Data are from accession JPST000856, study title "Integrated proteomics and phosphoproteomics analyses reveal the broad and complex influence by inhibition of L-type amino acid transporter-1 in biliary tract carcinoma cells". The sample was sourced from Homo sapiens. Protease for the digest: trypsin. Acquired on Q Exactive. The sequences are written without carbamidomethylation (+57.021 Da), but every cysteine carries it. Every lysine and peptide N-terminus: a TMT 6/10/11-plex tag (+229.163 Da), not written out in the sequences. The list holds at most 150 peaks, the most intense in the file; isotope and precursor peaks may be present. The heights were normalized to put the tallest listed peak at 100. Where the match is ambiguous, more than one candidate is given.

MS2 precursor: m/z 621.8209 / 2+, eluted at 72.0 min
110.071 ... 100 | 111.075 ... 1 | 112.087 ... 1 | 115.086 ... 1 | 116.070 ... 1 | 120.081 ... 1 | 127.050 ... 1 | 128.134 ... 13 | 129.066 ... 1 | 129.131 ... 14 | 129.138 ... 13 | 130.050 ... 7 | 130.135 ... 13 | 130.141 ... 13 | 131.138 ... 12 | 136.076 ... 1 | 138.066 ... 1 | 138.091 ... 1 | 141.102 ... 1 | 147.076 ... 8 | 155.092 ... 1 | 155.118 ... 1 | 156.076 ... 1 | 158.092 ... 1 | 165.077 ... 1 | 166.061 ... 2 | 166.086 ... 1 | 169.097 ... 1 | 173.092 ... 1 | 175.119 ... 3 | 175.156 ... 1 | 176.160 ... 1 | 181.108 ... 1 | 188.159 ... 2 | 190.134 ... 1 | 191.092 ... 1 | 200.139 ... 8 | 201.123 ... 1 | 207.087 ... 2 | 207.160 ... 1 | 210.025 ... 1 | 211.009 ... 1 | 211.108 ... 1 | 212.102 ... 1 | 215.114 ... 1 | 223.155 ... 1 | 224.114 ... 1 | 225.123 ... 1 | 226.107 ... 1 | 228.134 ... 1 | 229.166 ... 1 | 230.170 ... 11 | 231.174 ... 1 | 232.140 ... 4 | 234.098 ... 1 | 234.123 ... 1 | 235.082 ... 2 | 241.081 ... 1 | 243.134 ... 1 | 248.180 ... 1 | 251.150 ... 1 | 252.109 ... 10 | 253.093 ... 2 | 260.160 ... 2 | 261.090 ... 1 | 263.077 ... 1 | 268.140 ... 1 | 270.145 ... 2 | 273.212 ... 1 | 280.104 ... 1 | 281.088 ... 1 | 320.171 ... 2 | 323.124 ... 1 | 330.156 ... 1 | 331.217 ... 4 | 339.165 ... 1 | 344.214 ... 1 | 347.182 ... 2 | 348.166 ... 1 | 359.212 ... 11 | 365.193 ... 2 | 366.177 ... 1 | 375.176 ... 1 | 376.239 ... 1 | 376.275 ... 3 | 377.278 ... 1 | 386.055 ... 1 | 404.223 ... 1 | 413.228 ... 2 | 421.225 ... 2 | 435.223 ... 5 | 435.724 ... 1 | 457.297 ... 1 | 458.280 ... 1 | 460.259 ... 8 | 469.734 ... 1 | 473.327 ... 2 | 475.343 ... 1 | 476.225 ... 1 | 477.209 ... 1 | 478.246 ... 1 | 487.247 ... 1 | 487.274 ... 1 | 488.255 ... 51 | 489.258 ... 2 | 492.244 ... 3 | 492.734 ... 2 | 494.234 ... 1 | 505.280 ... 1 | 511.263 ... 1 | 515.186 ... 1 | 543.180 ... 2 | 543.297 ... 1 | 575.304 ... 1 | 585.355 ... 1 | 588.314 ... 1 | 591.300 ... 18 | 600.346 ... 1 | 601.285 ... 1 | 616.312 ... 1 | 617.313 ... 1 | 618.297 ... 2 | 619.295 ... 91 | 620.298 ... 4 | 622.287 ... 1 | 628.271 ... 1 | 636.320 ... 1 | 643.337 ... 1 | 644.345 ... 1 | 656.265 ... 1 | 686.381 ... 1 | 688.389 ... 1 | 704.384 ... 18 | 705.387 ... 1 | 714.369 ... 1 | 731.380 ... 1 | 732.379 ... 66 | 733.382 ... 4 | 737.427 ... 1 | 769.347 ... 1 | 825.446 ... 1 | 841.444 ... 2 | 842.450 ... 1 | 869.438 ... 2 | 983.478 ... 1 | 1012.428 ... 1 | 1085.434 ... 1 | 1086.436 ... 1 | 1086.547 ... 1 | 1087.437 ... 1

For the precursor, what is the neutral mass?
Applying (m/z − 1.00728) × 2 yields 1241.627 Da.

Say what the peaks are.
y1+ = 147.076 | y2+ = 260.160 | y4+ = 511.263 | b1+ = 359.212 | b2+ = 488.255 | b3+ = 619.295 | b4+ = 732.379 | b5+ = 869.438 | b5++ = 435.223 | b6+ = 983.478 | b6++ = 492.244 | y1-H2O+ = 129.066 | y2-NH3+ = 243.134 | y4-NH3+ = 494.234 | b3-H2O+ = 601.285 | b4-H2O+ = 714.369 | a1+ = 331.217 | a2+ = 460.259 | a3+ = 591.300 | a4+ = 704.384 | a5+ = 841.444 | internal NL-CO = 200.139 | internal IH-CO = 223.155 | internal HN-CO = 224.114 | internal NL = 228.134 | internal IH = 251.150 | internal HN = 252.109 | internal EM = 261.090 | internal IHN = 365.193 | imm. H = 110.071 | intact tag = 230.170 | tag reporter = 128.134 | tag reporter = 129.131 | tag reporter = 129.138 | tag reporter = 130.135 | tag reporter = 130.141 | tag reporter = 131.138 | imm. H isotope = 111.075 | intact tag isotope = 231.174 | b5++ isotope = 435.724 | b2+ isotope = 489.258 | b3+ isotope = 620.298 | a4+ isotope = 705.387 | b4+ isotope = 733.382 | a5+ isotope = 842.450

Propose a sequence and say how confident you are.
EEMIHNLQ (0.99)

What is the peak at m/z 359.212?
The peak at m/z 359.212 is assigned to b1+, which represents the first residue (E), charge 1+.